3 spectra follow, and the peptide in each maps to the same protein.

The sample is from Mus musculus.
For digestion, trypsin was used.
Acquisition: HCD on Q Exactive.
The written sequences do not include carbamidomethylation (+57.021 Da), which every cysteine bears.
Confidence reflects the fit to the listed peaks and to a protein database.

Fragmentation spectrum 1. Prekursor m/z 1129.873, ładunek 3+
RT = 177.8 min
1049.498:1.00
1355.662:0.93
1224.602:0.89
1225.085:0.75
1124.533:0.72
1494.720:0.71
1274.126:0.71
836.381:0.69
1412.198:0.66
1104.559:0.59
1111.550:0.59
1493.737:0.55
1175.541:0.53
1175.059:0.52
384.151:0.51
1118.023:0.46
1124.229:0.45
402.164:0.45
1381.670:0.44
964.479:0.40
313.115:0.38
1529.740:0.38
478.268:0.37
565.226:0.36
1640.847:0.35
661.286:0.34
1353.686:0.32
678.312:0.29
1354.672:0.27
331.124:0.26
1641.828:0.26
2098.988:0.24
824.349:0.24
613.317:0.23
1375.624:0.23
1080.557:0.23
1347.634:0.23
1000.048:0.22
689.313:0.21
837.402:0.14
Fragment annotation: {"689.31": "y5", "836.38": "y6 +F", "964.48": "y7 +K", "1111.55": "y8 +F", "1353.69": "y10 +EI", "1640.85": "y13 +STV", "1049.50": "y17++", "1118.02": "y18++ +H", "1175.06": "y19++ +N", "1224.60": "y20++ +V", "1274.13": "y21++ +V", "1355.66": "y22++ +Y", "1412.20": "y23++ +L", "1493.74": "y24++ +Y", "331.12": "b3 +DNT", "402.16": "b4 +A", "565.23": "b5 +Y", "678.31": "b6 +L", "313.12": "b3-H2O", "384.15": "b4-H2O", "661.29": "b6-NH3", "824.35": "b7-NH3"}
Possible sequences: {"DNTAYLYVVNHPNMDSTVEIFKFEEQQR": 0.99}

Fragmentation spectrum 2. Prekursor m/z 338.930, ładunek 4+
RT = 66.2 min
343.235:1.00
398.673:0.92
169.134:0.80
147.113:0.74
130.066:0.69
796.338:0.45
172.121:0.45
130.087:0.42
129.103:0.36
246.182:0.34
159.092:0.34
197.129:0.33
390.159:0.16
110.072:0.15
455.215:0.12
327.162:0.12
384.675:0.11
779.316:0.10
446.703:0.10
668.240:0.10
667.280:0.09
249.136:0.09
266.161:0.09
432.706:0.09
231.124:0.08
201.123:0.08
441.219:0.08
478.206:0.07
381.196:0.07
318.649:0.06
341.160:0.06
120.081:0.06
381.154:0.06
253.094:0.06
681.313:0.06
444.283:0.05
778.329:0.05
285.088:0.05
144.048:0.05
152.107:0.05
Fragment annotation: {"147.11": "y1 +K", "246.18": "y2 +V", "343.24": "y3 +P", "172.12": "y3++", "444.28": "y4 +T", "266.16": "b2 +KH", "681.31": "b5 +DNW", "341.16": "b5++", "796.34": "b6 +D", "398.67": "b6++", "455.22": "b7++ +L", "129.10": "y1-H2O", "130.09": "y1-NH3", "249.14": "b2-NH3", "478.21": "b4-NH3", "778.33": "b6-H2O", "779.32": "b6-NH3", "390.16": "b6-NH3++", "446.70": "b7-NH3++", "169.13": "int. PV-CO", "197.13": "int. PV", "253.09": "int. HD", "110.07": "H immonium", "159.09": "W immonium"}
Possible sequences: {"KHDNWDLTPVK": 0.99}

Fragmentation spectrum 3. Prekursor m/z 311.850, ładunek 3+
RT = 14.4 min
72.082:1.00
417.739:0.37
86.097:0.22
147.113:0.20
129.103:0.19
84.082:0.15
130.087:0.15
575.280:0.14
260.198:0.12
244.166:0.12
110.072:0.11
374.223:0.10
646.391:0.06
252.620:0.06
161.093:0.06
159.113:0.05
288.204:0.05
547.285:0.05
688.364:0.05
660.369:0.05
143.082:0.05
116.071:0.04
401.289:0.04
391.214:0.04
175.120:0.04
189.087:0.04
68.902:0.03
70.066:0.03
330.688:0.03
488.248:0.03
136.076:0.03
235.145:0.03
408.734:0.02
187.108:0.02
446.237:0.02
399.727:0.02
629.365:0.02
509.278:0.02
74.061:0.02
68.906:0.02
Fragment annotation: {"147.11": "y1 +K", "74.06": "y1++", "260.20": "y2 +I", "646.39": "y5 +TRE", "374.22": "y6++ +T", "417.74": "y7++ +S", "187.11": "b2 +VS", "129.10": "y1-H2O", "130.09": "y1-NH3", "629.37": "y5-NH3", "408.73": "y7-H2O++", "159.11": "a2", "161.09": "int. ST-CO", "189.09": "int. ST", "446.24": "int. STTR", "488.25": "int. TTRE", "72.08": "V immonium", "84.08": "K-NH3 immonium", "86.10": "L/I immonium"}
Possible sequences: {"VSTTREIK": 0.99}

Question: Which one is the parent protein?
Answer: Serum paraoxonase/lactonase 3 (Pon3, Q62087).

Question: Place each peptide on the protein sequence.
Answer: VSTTREIK (28-35), DNTAYLYVVNHPNMDSTVEIFKFEEQQR (123-150), KHDNWDLTPVK (249-259).

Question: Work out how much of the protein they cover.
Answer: Of the 354 residues in the protein, the peptides cover 47, or 13%.